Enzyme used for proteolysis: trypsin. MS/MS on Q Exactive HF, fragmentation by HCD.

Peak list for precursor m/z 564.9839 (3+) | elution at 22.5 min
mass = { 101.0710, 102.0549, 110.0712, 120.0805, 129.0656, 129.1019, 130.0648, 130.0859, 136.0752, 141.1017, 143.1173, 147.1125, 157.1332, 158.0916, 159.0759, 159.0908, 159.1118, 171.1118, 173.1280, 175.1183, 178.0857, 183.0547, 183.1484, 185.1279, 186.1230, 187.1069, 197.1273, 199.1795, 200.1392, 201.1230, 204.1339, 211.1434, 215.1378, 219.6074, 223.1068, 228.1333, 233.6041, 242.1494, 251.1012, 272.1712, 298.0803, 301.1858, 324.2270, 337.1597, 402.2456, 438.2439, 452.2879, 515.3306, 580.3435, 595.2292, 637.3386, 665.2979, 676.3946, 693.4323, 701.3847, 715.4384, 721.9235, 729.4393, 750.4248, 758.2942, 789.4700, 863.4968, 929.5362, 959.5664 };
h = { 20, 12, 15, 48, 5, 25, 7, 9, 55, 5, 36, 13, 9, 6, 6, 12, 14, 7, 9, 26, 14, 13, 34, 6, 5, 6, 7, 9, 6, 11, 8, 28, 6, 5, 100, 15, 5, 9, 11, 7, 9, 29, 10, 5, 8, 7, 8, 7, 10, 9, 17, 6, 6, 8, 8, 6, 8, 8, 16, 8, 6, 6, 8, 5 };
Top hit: SYPLLQQLLAQHPGK
Reliability: 0.99
Elemental formula: C78H125N21O21
Precursor mass error: -3.6 ppm
Observed mass: 1691.930 Da
Order not fixed by the main ion series: S1-Y2, P3-L8, A10-Q11
Assignments:
- 147.1125: y(1)
- 204.1339: y(2)
- 301.1858: y(3)
- 438.2439: y(4)
- 637.3386: y(6)
- 750.4248: y(7)
- 721.9235: y(13)^2
- 251.1012: b(2)
- 129.1019: y(1)-H2O
- 130.0859: y(1)-NH3
- 186.1230: y(2)-H2O
- 187.1069: y(2)-NH3
- 223.1068: a(2)
- 324.2270: PLL internal
- 337.1597: AQH internal
- 452.2879: PLLQ internal
- 580.3435: PLLQQ internal
- 101.0710: immonium Q
- 110.0712: immonium H
- 136.0752: immonium Y